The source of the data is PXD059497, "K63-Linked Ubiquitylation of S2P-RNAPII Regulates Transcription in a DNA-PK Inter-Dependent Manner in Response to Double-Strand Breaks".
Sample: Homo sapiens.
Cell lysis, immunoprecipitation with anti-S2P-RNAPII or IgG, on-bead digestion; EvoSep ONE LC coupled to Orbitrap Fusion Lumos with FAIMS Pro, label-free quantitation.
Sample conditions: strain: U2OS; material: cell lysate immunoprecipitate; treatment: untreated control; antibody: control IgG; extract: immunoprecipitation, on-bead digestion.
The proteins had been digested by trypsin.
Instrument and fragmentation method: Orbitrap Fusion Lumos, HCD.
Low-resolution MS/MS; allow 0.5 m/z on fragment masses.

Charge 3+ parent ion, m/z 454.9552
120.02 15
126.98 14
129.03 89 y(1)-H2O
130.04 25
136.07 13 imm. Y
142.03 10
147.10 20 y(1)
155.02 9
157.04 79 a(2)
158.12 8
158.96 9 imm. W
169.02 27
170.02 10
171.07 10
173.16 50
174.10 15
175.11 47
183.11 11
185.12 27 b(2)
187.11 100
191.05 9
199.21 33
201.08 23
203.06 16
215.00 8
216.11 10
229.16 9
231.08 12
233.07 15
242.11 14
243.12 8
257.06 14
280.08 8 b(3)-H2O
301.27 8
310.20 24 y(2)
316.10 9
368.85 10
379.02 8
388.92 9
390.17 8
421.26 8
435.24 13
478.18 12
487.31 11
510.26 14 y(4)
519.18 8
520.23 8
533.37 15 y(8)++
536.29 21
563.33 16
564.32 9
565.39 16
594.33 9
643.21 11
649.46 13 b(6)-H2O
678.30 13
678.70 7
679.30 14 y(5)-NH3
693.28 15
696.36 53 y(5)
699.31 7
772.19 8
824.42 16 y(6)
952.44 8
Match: ALLLKKWSLYK (prob. 0.99)
Mods: none; Molecular formula: C68H111N15O14; Calculated monoisotopic mass: 1361.8435 Da; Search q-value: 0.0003; From protein: Large ribosomal subunit protein mL40 (MRPL40, Q9NQ50); Taxon: Homo sapiens; Order not shown by the fragments: A1-L2, L4-K5, S8-L9